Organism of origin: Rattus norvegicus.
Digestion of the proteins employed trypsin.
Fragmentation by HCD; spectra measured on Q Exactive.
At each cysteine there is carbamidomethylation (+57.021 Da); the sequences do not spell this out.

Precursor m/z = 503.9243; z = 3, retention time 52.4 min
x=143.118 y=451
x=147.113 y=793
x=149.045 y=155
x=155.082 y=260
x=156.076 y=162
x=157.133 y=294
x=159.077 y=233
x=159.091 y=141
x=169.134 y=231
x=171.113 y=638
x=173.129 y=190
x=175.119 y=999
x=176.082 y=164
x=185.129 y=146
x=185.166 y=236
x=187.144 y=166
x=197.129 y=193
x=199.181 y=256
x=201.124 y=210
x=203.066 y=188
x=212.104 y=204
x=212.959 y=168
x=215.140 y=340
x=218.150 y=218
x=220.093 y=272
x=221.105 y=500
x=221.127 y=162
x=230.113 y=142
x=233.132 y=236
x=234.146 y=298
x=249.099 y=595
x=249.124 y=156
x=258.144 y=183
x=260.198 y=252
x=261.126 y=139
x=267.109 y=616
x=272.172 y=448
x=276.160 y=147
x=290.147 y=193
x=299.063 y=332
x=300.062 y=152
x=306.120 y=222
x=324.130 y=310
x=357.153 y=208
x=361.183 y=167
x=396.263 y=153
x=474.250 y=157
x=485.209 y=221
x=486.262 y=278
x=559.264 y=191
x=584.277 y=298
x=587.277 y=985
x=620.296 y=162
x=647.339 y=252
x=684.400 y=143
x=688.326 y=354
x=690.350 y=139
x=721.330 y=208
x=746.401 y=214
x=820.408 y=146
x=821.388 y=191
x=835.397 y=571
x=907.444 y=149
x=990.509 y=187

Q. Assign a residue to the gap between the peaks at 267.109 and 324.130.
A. With a residue mass of 57.021, glycine (G) matches the gap of 57.021.

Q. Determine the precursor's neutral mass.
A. The neutral mass is 1508.751 Da, from (m/z − 1.00728) × 3.

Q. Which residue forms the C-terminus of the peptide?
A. Asparagine, written N.

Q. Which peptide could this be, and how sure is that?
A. EHGPVGLVHVGAHSN
Probability correct: 0.99

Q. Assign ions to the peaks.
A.
m/z 267.109: b2+
m/z 249.099: b2-H2O+
m/z 324.130: b3+
m/z 584.277: y6+
m/z 220.093: y2+
m/z 306.120: b3-H2O+
m/z 485.209: y5+
m/z 721.330: y7+
m/z 357.153: y3+
m/z 559.264: b6-H2O+
m/z 203.066: y2-NH3+
m/z 990.509: y10+
m/z 820.408: y8+
m/z 690.350: b7+

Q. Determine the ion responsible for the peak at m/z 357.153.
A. Peak at m/z 357.153, assigned y3+: the last 3 residues (HSN), charge 1+.

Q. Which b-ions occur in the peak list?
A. b2, b3 and b7.